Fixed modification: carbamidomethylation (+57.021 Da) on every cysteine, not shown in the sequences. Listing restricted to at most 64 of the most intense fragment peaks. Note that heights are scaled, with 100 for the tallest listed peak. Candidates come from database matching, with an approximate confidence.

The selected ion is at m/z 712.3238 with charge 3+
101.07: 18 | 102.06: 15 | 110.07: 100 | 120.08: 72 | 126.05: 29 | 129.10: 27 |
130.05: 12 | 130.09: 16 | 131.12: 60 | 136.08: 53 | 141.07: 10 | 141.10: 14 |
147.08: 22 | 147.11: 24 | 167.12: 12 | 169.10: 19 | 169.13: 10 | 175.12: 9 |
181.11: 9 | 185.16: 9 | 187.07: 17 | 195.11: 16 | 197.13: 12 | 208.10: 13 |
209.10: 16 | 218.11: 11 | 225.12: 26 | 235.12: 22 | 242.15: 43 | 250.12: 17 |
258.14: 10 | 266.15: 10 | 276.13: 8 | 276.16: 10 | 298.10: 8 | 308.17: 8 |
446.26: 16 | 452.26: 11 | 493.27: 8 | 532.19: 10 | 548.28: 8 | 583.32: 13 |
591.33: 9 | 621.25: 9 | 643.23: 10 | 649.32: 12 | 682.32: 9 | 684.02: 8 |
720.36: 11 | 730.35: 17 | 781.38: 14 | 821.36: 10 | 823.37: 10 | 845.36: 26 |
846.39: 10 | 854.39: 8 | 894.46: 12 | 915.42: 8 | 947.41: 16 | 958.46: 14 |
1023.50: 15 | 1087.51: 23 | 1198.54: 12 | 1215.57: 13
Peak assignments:
ion	m/z
Q immonium	101.07
E immonium	102.06
H immonium	110.07
F immonium	120.08
y_1-H2O	129.10
y_1-NH3	130.09
y_1	147.11
int(GE)	187.07
b_2-NH3	225.12
b_2	242.15
y_2-H2O	258.14
int(FQ)	276.13
y_2	276.16
int(HGI)	308.17
y_4	446.26
y_5	583.32
y_6	730.35
y_7-CH4SO	781.38
b_14^2	845.36
y_14^2	854.39
y_8-CH4SO	894.46
y_16-CH4SO^2	915.42
y_16^2	947.41
y_8	958.46
y_9	1087.51
y_10-NH3	1198.54
y_10	1215.57
Best hit: LQGEEDTFQEIDM(+15.99)HGIEK
Reliability: almost certain, 99%
Matched intensity: 52%; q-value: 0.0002; Precursor neutral mass: 2133.950 Da; Order taken from the database: L1-Q2, G3-E4, E5-F8, I11-D12, G15-I16

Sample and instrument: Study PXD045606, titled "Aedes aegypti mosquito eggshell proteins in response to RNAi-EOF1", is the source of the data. Sample source (organism): Aedes aegypti aegypti. Conditions of this sample: material: eggshell from mature ovarian follicles; extract: 6 M guanidine hydrochloride extraction, gel band; time: 4 days after blood meal. Proteolysis: trypsin. Measured on Q Exactive Plus.